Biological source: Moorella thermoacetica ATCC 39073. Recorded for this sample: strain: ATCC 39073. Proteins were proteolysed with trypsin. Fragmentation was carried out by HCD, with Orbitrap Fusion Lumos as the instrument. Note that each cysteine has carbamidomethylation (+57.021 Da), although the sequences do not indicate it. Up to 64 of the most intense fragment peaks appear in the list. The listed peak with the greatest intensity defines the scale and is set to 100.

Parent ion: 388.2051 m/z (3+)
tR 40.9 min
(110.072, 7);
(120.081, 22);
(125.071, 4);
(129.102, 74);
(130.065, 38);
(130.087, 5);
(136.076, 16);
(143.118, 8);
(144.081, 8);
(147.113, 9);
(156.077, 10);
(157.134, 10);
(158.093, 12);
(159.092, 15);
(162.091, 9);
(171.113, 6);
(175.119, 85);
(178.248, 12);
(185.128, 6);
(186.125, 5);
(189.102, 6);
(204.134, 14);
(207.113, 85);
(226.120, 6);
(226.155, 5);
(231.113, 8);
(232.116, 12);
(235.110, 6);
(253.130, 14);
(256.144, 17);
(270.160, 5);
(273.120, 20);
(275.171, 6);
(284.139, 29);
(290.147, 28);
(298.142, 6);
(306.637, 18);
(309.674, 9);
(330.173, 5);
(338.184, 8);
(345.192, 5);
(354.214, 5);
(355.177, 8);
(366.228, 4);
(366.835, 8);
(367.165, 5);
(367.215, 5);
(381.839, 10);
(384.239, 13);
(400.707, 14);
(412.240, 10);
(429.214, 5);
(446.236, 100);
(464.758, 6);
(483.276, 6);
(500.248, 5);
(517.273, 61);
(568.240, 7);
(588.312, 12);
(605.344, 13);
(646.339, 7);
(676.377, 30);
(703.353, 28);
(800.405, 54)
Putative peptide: SFKPWAGVDR 99%
Mods: none
Calculated monoisotopic mass: 1161.5931 Da
Error: +0.3 ppm
Intensity explained: 57%
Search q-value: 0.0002
Neutral mass: 1161.593 Da
Residues whose order the peaks leave open: S1-F2, G7-V8
Fragment matches: y1 = 175.12 | y2 = 290.15 | y4 = 446.24 | y5 = 517.27 | y6 = 703.35 | y7 = 800.41 | y7++ = 400.71 | y8++ = 464.76 | b2 = 235.11 | b5 = 646.34 | y1-NH3 = 158.09 | y2-NH3 = 273.12 | y4-NH3 = 429.21 | y5-NH3 = 500.25 | b3-H2O = 345.19 | a2 = 207.11 | internal KP = 226.16 | internal PW-CO = 256.14 | internal PW = 284.14 | internal PWA = 355.18 | internal KPWA = 483.28 | Imm-F = 120.08 | Imm-W = 159.09